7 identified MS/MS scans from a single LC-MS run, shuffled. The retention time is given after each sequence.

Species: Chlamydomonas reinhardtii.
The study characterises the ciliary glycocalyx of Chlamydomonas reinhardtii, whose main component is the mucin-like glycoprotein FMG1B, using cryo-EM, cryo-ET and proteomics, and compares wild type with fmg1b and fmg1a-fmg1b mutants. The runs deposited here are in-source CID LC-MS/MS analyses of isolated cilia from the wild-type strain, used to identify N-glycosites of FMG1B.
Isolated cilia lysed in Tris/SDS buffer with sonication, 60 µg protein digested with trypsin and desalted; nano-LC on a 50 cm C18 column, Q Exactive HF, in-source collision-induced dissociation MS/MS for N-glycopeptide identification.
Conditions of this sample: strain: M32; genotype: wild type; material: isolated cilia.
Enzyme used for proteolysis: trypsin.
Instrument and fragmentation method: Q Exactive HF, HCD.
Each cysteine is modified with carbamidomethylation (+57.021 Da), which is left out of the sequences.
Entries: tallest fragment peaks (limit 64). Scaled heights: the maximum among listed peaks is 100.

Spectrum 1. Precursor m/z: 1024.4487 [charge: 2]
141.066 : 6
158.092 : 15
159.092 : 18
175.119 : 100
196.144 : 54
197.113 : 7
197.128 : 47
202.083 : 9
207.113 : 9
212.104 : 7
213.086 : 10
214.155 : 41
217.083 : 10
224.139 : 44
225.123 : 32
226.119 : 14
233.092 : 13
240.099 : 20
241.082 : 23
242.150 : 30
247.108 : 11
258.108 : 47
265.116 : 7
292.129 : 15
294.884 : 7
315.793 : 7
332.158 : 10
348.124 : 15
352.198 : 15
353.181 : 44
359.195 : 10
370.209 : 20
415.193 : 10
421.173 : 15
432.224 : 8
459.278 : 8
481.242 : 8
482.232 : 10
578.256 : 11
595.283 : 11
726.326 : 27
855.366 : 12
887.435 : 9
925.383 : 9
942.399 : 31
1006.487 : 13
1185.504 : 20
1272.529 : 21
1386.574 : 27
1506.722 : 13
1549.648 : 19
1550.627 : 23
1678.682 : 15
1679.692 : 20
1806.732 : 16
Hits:
* QLQEYNSGWSEMYQER (prob. 0.99)
Peaks accounted for: [(175.119, "y(1)"), (258.108, "int(QE)"), (353.181, "b(3)-NH3"), (224.139, "b(2)-H2O"), (214.155, "a(2)"), (225.123, "b(2)-NH3"), (942.399, "y(7)"), (242.150, "b(2)"), (1386.574, "y(11)"), (726.326, "y(5)"), (1272.529, "y(10)"), (240.099, "int(QE-H2O)"), (1185.504, "y(9)"), (370.209, "b(3)"), (1679.692, "y(13) M+1"), (1549.648, "y(12)"), (159.092, "immonium W"), (1806.732, "y(14)"), (1678.682, "y(13)"), (348.124, "int(SEM)"), (292.129, "int(YQ)"), (421.173, "int(QEY)"), (352.198, "b(3)-H2O"), (158.092, "y(1)-NH3"), (855.366, "y(6)"), (595.283, "y(4)"), (578.256, "y(4)-NH3"), (217.083, "int(SE)"), (415.193, "y(3)-NH3"), (202.083, "int(NS)"), (432.224, "y(3)"), (481.242, "b(4)-H2O")]
Eluted at 105.9 min

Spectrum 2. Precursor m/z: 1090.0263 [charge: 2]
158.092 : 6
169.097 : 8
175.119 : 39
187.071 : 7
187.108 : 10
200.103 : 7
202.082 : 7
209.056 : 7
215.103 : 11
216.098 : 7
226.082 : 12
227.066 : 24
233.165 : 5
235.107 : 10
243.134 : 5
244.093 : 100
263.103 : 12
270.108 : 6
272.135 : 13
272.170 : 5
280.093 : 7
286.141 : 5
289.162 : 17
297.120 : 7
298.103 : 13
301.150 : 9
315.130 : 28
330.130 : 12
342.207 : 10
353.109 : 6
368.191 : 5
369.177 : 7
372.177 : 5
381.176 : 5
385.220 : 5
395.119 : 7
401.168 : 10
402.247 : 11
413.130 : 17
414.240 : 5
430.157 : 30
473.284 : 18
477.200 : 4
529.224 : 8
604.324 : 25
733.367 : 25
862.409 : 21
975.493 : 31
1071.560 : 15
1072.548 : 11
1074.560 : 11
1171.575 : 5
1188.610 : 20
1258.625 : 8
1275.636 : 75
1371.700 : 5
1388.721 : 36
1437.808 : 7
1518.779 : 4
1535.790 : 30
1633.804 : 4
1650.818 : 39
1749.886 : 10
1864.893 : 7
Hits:
* DQADVDFISNVLEEMALNR (prob. 0.99)
Peaks accounted for: [(244.093, "b(2)"), (1275.636, "y(11)"), (175.119, "y(1)"), (1650.818, "y(14)"), (1388.721, "y(12)"), (975.493, "y(8)"), (1535.790, "y(13)"), (430.157, "b(4)"), (315.130, "b(3)"), (604.324, "y(5)"), (733.367, "y(6)"), (227.066, "b(2)-NH3"), (862.409, "y(7)"), (1188.610, "y(10)"), (473.284, "y(4)"), (413.130, "b(4)-NH3"), (289.162, "y(2)"), (298.103, "b(3)-NH3"), (272.135, "y(2)-NH3"), (226.082, "b(2)-H2O"), (330.130, "int(DVD)"), (263.103, "int(DF)"), (1074.560, "y(9)"), (215.103, "int(DV)"), (402.247, "y(3)"), (401.168, "int(ADVD)"), (235.107, "int(DF-CO)"), (1749.886, "y(15)"), (187.108, "int(DV-CO)"), (301.150, "int(SNV)"), (529.224, "b(5)"), (297.120, "b(3)-H2O"), (187.071, "int(AD)"), (202.082, "int(SN)"), (216.098, "a(2)"), (200.103, "int(QA)"), (158.092, "y(1)-NH3"), (286.141, "int(ADV)"), (372.177, "int(LEE)"), (1371.700, "y(12)-NH3"), (243.134, "int(LE)"), (1171.575, "y(10)-NH3"), (385.220, "y(3)-NH3"), (477.200, "int(DVDF)"), (1633.804, "y(14)-NH3")]
Eluted at 173.3 min

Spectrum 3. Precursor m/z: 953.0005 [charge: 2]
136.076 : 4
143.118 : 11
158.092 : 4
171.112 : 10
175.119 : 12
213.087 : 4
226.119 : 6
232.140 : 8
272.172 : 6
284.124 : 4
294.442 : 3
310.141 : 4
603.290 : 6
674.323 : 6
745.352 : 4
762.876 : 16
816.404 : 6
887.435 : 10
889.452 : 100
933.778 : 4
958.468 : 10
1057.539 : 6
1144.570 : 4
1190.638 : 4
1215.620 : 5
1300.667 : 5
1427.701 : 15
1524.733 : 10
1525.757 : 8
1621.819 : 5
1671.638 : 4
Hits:
* AVLPPPDASVAAAAAGGGAEGR (prob. 0.99)
Peaks accounted for: [(762.876, "y(18) 2+"), (1427.701, "y(17)"), (175.119, "y(1)"), (143.118, "a(2)"), (1524.733, "y(18)"), (171.112, "b(2)"), (887.435, "y(11)"), (958.468, "y(12)"), (232.140, "y(2)"), (1057.539, "y(13)"), (603.290, "y(7)"), (674.323, "y(8)"), (816.404, "y(10)"), (1621.819, "y(19)"), (1215.620, "y(15)"), (1144.570, "y(14)"), (284.124, "int(PDA)"), (310.141, "int(PPD)"), (745.352, "y(9)"), (213.087, "int(PD)"), (158.092, "y(1)-NH3")]
Eluted at 105.0 min

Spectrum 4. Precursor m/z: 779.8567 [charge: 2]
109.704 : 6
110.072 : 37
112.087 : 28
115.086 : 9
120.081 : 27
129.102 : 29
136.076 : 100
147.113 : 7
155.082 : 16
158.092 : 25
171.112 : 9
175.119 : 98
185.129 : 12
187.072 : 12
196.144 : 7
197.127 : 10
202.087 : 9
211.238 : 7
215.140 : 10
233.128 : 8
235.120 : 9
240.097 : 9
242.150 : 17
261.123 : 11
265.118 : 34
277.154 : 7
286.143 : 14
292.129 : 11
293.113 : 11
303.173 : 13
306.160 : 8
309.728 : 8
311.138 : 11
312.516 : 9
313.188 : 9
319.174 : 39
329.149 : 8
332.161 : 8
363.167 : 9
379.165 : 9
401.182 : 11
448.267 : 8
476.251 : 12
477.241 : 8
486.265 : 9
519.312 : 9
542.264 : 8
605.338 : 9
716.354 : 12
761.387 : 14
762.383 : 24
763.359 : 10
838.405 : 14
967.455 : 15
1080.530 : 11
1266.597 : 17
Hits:
* YEGELEIQYDSGR (prob. 0.99)
Peaks accounted for: [(136.076, "immonium Y"), (175.119, "y(1)"), (319.174, "y(3)"), (265.118, "a(2)"), (112.087, "immonium R-NH3"), (158.092, "y(1)-NH3"), (242.150, "int(IQ)"), (1266.597, "y(11)"), (967.455, "y(8)"), (838.405, "y(7)"), (187.072, "int(EG)"), (293.113, "b(2)"), (1080.530, "y(9)"), (292.129, "int(QY)"), (363.167, "y(6) 2+")]
Eluted at 88.8 min

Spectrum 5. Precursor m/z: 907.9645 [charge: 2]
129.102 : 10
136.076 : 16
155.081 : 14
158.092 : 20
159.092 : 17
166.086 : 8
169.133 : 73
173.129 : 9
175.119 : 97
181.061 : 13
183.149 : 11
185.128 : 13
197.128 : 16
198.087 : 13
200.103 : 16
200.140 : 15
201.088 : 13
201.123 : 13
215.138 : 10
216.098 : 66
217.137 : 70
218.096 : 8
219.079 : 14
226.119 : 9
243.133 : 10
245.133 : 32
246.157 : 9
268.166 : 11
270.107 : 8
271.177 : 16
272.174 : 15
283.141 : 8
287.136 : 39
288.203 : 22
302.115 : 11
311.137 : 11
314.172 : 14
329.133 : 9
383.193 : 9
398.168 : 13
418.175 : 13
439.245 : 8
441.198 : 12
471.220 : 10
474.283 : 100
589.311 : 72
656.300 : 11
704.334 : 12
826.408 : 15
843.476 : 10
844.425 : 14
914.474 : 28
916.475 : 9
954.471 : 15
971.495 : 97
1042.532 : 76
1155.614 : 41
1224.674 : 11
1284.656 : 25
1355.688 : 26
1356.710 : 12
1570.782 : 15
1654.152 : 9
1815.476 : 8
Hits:
* LMSQAELAGPLDDWLR (prob. 0.99)
Peaks accounted for: [(474.283, "y(3)"), (971.495, "y(8)"), (175.119, "y(1)"), (1042.532, "y(9)"), (589.311, "y(4)"), (217.137, "a(2)"), (216.098, "int(SQ)"), (1155.614, "y(10)"), (287.136, "int(SQA)"), (245.133, "b(2)"), (914.474, "y(7)"), (1355.688, "y(12)"), (1284.656, "y(11)"), (288.203, "y(2)"), (158.092, "y(1)-NH3"), (159.092, "immonium W"), (271.177, "y(2)-NH3"), (200.103, "int(QA)"), (1570.782, "y(14)"), (826.408, "b(8)-H2O"), (954.471, "y(8)-NH3"), (844.425, "b(8)"), (314.172, "int(AEL)"), (219.079, "int(MS)"), (155.081, "int(GP)"), (185.128, "int(LA)"), (418.175, "int(MSQA)"), (201.088, "int(AE)"), (198.087, "int(SQ-H2O)"), (704.334, "y(5)"), (441.198, "int(PLDD)"), (302.115, "int(DW)"), (268.166, "int(GPL)"), (215.138, "int(EL-CO)"), (243.133, "int(EL)"), (226.119, "int(AGP)"), (383.193, "int(GPLD)")]
Eluted at 167.2 min

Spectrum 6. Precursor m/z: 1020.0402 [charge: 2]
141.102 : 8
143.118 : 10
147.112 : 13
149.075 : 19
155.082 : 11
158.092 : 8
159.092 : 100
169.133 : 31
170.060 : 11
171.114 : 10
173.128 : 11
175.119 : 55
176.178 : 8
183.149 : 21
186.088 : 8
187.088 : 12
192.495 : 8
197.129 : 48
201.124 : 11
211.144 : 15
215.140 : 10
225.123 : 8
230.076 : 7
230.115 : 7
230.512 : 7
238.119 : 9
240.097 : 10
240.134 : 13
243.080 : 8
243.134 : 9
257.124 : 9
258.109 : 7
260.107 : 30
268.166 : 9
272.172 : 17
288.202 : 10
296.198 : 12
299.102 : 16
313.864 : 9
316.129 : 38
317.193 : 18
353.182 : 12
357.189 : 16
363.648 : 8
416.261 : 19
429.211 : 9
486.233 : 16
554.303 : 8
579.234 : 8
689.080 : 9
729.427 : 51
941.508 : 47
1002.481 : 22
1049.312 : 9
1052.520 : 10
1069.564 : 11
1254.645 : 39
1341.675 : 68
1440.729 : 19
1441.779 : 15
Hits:
* GLWELVSGQQPDALEVAAR (prob. 0.99)
Peaks accounted for: [(159.092, "immonium W"), (1341.675, "y(13)"), (175.119, "y(1)"), (729.427, "y(7)"), (941.508, "y(9)"), (1254.645, "y(12)"), (316.129, "int(WE)"), (1440.729, "y(14)"), (416.261, "y(4)"), (317.193, "y(3)"), (357.189, "b(3)"), (486.233, "b(4)"), (1069.564, "y(10)"), (143.118, "a(2)"), (215.140, "int(EL-CO)"), (171.114, "b(2)"), (429.211, "int(LWE)"), (257.124, "int(QQ)"), (243.134, "int(EL)"), (158.092, "y(1)-NH3"), (186.088, "int(GQ)"), (225.123, "int(EL-H2O)")]
Eluted at 158.9 min

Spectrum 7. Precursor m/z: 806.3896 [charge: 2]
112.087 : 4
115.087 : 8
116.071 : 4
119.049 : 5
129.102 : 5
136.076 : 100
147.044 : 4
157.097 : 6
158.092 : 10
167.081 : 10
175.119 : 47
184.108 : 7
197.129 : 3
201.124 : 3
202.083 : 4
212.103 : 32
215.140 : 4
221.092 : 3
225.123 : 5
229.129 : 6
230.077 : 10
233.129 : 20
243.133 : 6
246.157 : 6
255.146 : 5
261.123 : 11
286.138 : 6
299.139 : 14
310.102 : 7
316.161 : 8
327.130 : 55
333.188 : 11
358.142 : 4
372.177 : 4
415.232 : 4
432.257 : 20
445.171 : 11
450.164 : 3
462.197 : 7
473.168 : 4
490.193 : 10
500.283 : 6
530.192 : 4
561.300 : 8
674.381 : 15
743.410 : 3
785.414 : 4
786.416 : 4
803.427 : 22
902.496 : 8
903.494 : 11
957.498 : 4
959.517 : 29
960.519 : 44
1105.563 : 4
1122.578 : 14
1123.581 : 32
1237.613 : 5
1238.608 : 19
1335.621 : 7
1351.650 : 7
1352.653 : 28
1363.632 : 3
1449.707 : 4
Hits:
* YPNDYGVELEVSAR (prob. 0.99)
Peaks accounted for: [(136.076, "immonium Y"), (327.130, "int(PND)"), (175.119, "y(1)"), (212.103, "int(PN)"), (959.517, "y(9)"), (803.427, "y(7)"), (432.257, "y(4)"), (233.129, "a(2)"), (674.381, "y(6)"), (1122.578, "y(10)"), (333.188, "y(3)"), (261.123, "b(2)"), (158.092, "y(1)-NH3"), (230.077, "int(ND)"), (490.193, "b(4)"), (902.496, "y(8)"), (561.300, "y(5)"), (316.161, "y(3)-NH3"), (1351.650, "y(12)"), (184.108, "int(PN-CO)"), (462.197, "a(4)"), (286.138, "int(GVE)"), (243.133, "int(EL)"), (229.129, "y(2)-NH3"), (157.097, "int(GV)"), (246.157, "y(2)"), (1237.613, "y(11)"), (129.102, "int(GV-CO)"), (225.123, "int(EL-H2O)"), (112.087, "immonium R-NH3"), (415.232, "y(4)-NH3"), (358.142, "b(3)-NH3"), (1105.563, "y(10)-NH3"), (372.177, "int(ELE)"), (473.168, "b(4)-NH3"), (215.140, "int(EL-CO)"), (786.416, "y(7)-H2O M+1"), (202.083, "int(ND-CO)"), (785.414, "y(7)-H2O"), (450.164, "int(NDYG)"), (221.092, "int(YG)")]
Eluted at 105.9 min